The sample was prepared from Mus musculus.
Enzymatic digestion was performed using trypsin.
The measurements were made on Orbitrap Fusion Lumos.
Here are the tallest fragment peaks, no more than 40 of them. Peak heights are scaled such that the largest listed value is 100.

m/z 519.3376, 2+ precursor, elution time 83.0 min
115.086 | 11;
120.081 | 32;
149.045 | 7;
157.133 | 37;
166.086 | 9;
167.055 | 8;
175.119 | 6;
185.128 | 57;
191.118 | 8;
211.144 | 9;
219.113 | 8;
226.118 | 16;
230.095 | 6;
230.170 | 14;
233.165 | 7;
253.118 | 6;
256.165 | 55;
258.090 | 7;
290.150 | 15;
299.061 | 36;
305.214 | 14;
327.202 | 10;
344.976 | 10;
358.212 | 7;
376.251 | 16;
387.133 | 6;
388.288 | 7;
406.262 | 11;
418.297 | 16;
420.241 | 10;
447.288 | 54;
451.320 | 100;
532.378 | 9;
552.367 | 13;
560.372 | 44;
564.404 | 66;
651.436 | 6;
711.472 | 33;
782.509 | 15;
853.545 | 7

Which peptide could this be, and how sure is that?
* ALAAFLK[+304.2071] 0.98

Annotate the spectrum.
120.081 = immonium F; 157.133 = a2; 185.128 = b2; 191.118 = AF-CO internal; 219.113 = AF internal; 256.165 = b3; 290.150 = AAF internal; 305.214 = intact tag; 327.202 = b4; 451.320 = y1; 564.404 = y2; 711.472 = y3; 782.509 = y4; 853.545 = y5

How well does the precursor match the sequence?
With a calculated m/z of 519.3376, the error comes to +0.1 ppm.

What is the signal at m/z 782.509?
m/z 782.509 = y4; the last 4 residues (AFLK), charge 1+.

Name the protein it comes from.
Small ribosomal subunit protein eS19 (Rps19, Q9CZX8), residues 17 to 23.